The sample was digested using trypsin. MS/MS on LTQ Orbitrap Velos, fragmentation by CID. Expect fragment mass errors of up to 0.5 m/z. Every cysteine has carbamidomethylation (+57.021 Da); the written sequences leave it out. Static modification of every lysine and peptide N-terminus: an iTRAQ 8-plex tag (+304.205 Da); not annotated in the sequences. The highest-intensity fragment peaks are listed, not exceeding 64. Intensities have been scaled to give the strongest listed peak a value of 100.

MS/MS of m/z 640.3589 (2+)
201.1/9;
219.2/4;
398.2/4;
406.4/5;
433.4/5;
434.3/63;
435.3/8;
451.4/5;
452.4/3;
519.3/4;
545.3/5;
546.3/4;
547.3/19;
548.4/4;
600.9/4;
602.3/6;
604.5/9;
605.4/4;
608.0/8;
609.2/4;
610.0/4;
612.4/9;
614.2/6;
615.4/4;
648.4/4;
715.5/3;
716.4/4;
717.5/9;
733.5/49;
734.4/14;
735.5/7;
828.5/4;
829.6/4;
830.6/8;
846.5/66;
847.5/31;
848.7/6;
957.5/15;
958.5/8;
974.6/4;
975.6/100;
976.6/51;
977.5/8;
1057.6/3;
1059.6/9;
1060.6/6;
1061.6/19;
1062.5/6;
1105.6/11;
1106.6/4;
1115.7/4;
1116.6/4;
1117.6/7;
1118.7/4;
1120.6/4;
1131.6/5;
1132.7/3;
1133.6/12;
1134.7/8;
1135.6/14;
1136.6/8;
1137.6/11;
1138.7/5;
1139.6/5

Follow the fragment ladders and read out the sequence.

Precursor (2+) at m/z 640.3589: neutral mass 1278.703 Da.

y ladder (C-terminus first), start = water + proton (19.018):
y? 545.3: +526.3 = residues not identified by this step
y? 733.5: +188.2 = a gap that may be G + M, or S + T (this step gives no order)
y? 846.5: +113.0 = L/I
Remaining mass between the last y ion and MH+: 433.2 = E with the terminal +304.21

We read the b series from the N-terminus, starting from a proton (1.007):
b1 434.3: +433.3 = E with the terminal +304.21
b2 547.3: +113.0 = L/I
b3 648.4: +101.1 = T
b4 735.5: +87.1 = S
b? 1105.6: +370.1 = residues not identified by this step
Gap from the last b ion to MH+ - H2O: 156.1 = R

Result: ELTS[gap 370.1]R, incomplete where a mass is shown. L stands for leucine or isoleucine, which have the same mass.

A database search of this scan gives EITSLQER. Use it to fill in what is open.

Gap 370.1 -> LQE (370.185)
Total: 1278.709 Da calculated, 1278.703 Da from the precursor.

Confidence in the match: firm, 99%
Assigned peaks:
y4+ 545.3
y6+ 733.5
y7+ 846.5
b1+ 434.3
b2+ 547.3
b3+ 648.4
b4+ 735.5
b7+ 1105.6
y6-H2O+ 715.5
y6-NH3+ 716.4
y7-H2O+ 828.5
b4-H2O+ 717.5
b5-H2O+ 830.6
a1+ 406.4
a2+ 519.3
b1+ isotope 435.3
b2+ isotope 548.4
y6+ isotope 734.4
y7+ isotope 847.5
b7+ isotope 1106.6